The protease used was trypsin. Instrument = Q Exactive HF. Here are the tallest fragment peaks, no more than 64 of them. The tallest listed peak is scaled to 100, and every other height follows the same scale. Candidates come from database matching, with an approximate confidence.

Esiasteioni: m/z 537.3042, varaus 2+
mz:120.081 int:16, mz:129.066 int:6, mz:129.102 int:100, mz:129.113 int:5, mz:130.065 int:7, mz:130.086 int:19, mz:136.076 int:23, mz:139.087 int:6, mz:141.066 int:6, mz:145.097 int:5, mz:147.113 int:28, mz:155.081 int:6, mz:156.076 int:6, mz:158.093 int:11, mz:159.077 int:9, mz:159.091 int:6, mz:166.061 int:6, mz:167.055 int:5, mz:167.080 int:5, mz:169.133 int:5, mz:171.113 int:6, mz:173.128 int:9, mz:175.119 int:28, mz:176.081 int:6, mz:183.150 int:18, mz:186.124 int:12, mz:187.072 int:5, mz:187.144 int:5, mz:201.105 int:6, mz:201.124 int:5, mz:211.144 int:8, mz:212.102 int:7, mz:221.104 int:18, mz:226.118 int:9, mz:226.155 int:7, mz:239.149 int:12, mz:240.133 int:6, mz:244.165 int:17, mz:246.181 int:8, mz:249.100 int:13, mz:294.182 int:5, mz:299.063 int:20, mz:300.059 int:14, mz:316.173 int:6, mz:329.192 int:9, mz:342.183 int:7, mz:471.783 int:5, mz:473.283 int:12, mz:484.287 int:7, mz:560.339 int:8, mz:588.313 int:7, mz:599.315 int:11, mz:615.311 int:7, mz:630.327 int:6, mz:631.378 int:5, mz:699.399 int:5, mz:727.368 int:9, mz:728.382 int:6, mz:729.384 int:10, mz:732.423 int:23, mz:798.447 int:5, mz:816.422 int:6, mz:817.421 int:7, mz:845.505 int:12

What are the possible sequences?
MPLTAGKEVK
How sure: almost certain, 99%

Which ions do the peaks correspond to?
y1-18 129.102, y1-17 130.086, y1 147.113, a2 201.105, y2 246.181, b3 342.183, y9^2+ 471.783, y5 560.339, y6 631.378, y7 732.423, y8 845.505

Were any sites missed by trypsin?
1 altogether: after K7.

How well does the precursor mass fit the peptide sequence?
A theoretical m/z of 537.3048 puts the error at -1.1 ppm.

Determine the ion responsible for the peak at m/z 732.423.
It is y7 at m/z 732.423: the last 7 residues (TAGKEVK), charge 1+.

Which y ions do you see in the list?
y1, y2, y5, y6, y7, y8 and y9.